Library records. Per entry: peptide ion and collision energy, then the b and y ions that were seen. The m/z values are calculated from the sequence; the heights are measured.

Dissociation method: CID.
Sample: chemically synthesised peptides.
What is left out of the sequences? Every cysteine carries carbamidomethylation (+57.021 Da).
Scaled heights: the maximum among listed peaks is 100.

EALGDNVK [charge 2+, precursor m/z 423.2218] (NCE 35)
147.113 / 19 (y1)
201.087 / 8 (b2)
246.181 / 8 (y2)
266.640 / 8 (y5²⁺)
314.171 / 11 (b3)
323.182 / 89 (y6²⁺)
358.701 / 6 (y7²⁺)
360.224 / 25 (y3)
371.193 / 6 (b4)
475.251 / 22 (y4)
532.273 / 100 (y5)
645.357 / 19 (y6)

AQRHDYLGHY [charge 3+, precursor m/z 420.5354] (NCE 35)
182.081 / 21 (y1)
188.584 / 2 (y3²⁺)
200.103 / 4 (b2)
247.135 / 21 (b4²⁺)
304.649 / 66 (b5²⁺)
319.140 / 5 (y2)
326.658 / 2 (y5²⁺)
356.204 / 9 (b3)
376.162 / 25 (y3)
384.172 / 23 (y6²⁺)
386.180 / 43 (b6²⁺)
442.722 / 12 (b7²⁺)
452.701 / 7 (y7²⁺)
471.233 / 34 (b8²⁺)
489.246 / 32 (y4)
493.263 / 27 (b4)
530.752 / 41 (y8²⁺)
539.763 / 100 (b9²⁺)
594.781 / 9 (y9²⁺)
608.290 / 11 (b5)
652.309 / 27 (y5)
767.336 / 9 (y6)
884.437 / 4 (b7)
941.459 / 12 (b8)

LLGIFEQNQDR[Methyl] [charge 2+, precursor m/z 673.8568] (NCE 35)
227.175 / 9 (b2)
284.197 / 16 (b3)
304.162 / 5 (y2)
397.281 / 10 (b4)
432.220 / 6 (y3)
475.720 / 13 (y7²⁺)
532.262 / 4 (y8²⁺)
544.349 / 7 (b5)
546.263 / 18 (y4)
560.773 / 23 (y9²⁺)
617.315 / 8 (y10²⁺)
801.451 / 4 (b7)
803.364 / 38 (y6)
915.493 / 2 (b8)
950.433 / 100 (y7)
1043.552 / 2 (b9)
1063.517 / 4 (y8)
1120.538 / 27 (y9)
1158.579 / 4 (b10)

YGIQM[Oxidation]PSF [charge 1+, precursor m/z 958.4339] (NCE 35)
350.171 / 9 (y3)
462.235 / 4 (b4)
497.206 / 18 (y4)
609.270 / 100 (b5)
625.265 / 10 (y5)
706.323 / 6 (b6)
738.349 / 2 (y6)
793.355 / 19 (b7)
795.371 / 2 (y7)

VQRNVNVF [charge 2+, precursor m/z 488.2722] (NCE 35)
166.086 / 8 (y1)
228.134 / 2 (b2)
265.155 / 6 (y2)
356.198 / 25 (b6²⁺)
374.709 / 4 (y6²⁺)
379.198 / 2 (y3)
384.235 / 3 (b3)
405.733 / 100 (b7²⁺)
478.266 / 4 (y4)
498.278 / 1 (b4)
597.347 / 12 (b5)
711.390 / 21 (b6)
748.410 / 5 (y6)
810.458 / 16 (b7)

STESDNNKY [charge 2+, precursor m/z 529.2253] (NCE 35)
182.081 / 9 (y1)
189.087 / 4 (b2)
310.176 / 4 (y2)
424.219 / 11 (y3)
435.185 / 2 (y7²⁺)
438.688 / 78 (b8²⁺)
485.709 / 4 (y8²⁺)
520.189 / 100 (b5)
538.262 / 4 (y4)
653.289 / 4 (y5)
740.321 / 13 (y6)
748.274 / 2 (b7)
869.364 / 13 (y7)
876.369 / 13 (b8)

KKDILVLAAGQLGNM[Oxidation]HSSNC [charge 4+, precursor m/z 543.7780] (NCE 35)
179.048 / 19 (y1)
293.091 / 4 (y2)
299.700 / 2 (b5²⁺)
349.234 / 5 (b6²⁺)
372.224 / 1 (b3)
380.123 / 4 (y3)
405.776 / 20 (b7²⁺)
417.599 / 9 (b12³⁺)
433.150 / 5 (y7²⁺)
436.606 / 15 (b13³⁺)
441.295 / 15 (b8²⁺)
461.661 / 11 (y8²⁺)
467.155 / 3 (y4)
474.621 / 9 (b14³⁺)
476.813 / 24 (b9²⁺)
485.308 / 3 (b4)
505.324 / 10 (b10²⁺)
518.203 / 8 (y9²⁺)
523.632 / 8 (b15³⁺)
569.353 / 47 (b11²⁺)
582.232 / 3 (y10²⁺)
598.392 / 12 (b5)
604.214 / 3 (y5)
610.743 / 30 (y11²⁺)
625.895 / 31 (b12²⁺)
627.340 / 13 (b18³⁺)
646.261 / 23 (y12²⁺)
654.406 / 12 (b13²⁺)
665.354 / 100 (b19³⁺)
681.780 / 14 (y13²⁺)
682.003 / 23 (y19³⁺)
697.461 / 10 (b6)
711.427 / 7 (b14²⁺)
738.322 / 9 (y14²⁺)
751.250 / 5 (y6)
787.856 / 3 (y15²⁺)
810.545 / 3 (b7)
853.475 / 1 (b16²⁺)
865.293 / 3 (y7)
881.582 / 1 (b8)
922.314 / 3 (y8)

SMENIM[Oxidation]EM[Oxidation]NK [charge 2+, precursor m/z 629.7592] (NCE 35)
219.080 / 20 (b2)
261.156 / 11 (y2)
348.122 / 10 (b3)
408.191 / 23 (y3)
456.202 / 2 (y7²⁺)
462.165 / 11 (b4)
520.723 / 13 (y8²⁺)
537.234 / 55 (y4)
575.249 / 39 (b5)
586.243 / 4 (y9²⁺)
684.269 / 90 (y5)
722.285 / 18 (b6)
797.353 / 26 (y6)
851.327 / 14 (b7)
911.396 / 46 (y7)
998.363 / 7 (b8)
1040.439 / 100 (y8)
1112.406 / 11 (b9)

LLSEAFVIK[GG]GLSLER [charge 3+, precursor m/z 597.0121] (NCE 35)
227.175 / 10 (b2)
304.162 / 2 (y2)
417.246 / 4 (y3)
458.764 / 11 (y7²⁺)
504.278 / 13 (y4)
514.287 / 1 (b5)
515.306 / 19 (y8²⁺)
558.327 / 2 (b9²⁺)
564.840 / 4 (y9²⁺)
617.362 / 3 (y5)
638.375 / 7 (y10²⁺)
643.379 / 2 (b11²⁺)
661.356 / 1 (b6)
673.893 / 4 (y11²⁺)
674.383 / 18 (y6)
738.414 / 5 (y12²⁺)
743.437 / 2 (b13²⁺)
760.424 / 4 (b7)
781.930 / 100 (y13²⁺)
838.473 / 4 (y14²⁺)
873.508 / 2 (b8)
916.521 / 2 (y7)

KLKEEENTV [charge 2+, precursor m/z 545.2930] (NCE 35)
219.134 / 22 (y2)
242.186 / 16 (b2)
314.687 / 8 (b5²⁺)
333.177 / 5 (y3)
370.281 / 19 (b3)
436.230 / 11 (b7²⁺)
462.219 / 5 (y4)
481.245 / 14 (y8²⁺)
486.753 / 100 (b8²⁺)
499.324 / 14 (b4)
591.262 / 5 (y5)
628.366 / 22 (b5)
720.305 / 8 (y6)
757.409 / 32 (b6)
848.400 / 24 (y7)
871.452 / 43 (b7)
961.484 / 35 (y8)
972.500 / 5 (b8)

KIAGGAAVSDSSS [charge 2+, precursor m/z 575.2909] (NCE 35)
193.082 / 6 (y2)
242.186 / 3 (b2)
280.114 / 3 (y3)
285.174 / 2 (b7²⁺)
313.223 / 12 (b3)
370.245 / 4 (b4)
378.224 / 2 (b9²⁺)
395.141 / 5 (y4)
427.266 / 8 (b5)
435.738 / 6 (b10²⁺)
479.254 / 13 (b11²⁺)
482.173 / 47 (y5)
498.303 / 23 (b6)
522.770 / 87 (b12²⁺)
569.341 / 32 (b7)
581.241 / 2 (y6)
652.278 / 15 (y7)
668.409 / 100 (b8)
723.316 / 4 (y8)
755.441 / 16 (b9)
780.337 / 3 (y9)
837.358 / 24 (y10)
870.468 / 15 (b10)
908.396 / 13 (y11)
957.500 / 30 (b11)
1044.532 / 5 (b12)

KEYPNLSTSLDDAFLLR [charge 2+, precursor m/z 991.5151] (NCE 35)
401.287 / 4 (y3)
421.208 / 16 (b3)
548.355 / 6 (y4)
619.393 / 58 (y5)
632.304 / 3 (b5)
717.841 / 4 (b13²⁺)
734.420 / 44 (y6)
745.388 / 15 (b6)
781.415 / 24 (y14²⁺)
832.420 / 8 (b7)
849.446 / 18 (y7)
862.946 / 60 (y15²⁺)
927.468 / 4 (y16²⁺)
933.468 / 6 (b8)
962.531 / 15 (y8)
1020.500 / 2 (b9)
1049.563 / 33 (y9)
1133.584 / 6 (b10)
1150.610 / 43 (y10)
1237.642 / 85 (y11)
1248.611 / 26 (b11)
1350.726 / 20 (y12)
1363.638 / 36 (b12)
1434.675 / 3 (b13)
1464.769 / 11 (y13)
1561.822 / 100 (y14)
1581.743 / 3 (b14)
1694.827 / 3 (b15)
1724.885 / 12 (y15)
1807.911 / 6 (b16)
1853.928 / 5 (y16)

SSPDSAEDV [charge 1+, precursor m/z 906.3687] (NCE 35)
474.183 / 3 (b5)
520.225 / 4 (y5)
545.220 / 6 (b6)
674.263 / 19 (b7)
732.305 / 100 (y7)
789.290 / 36 (b8)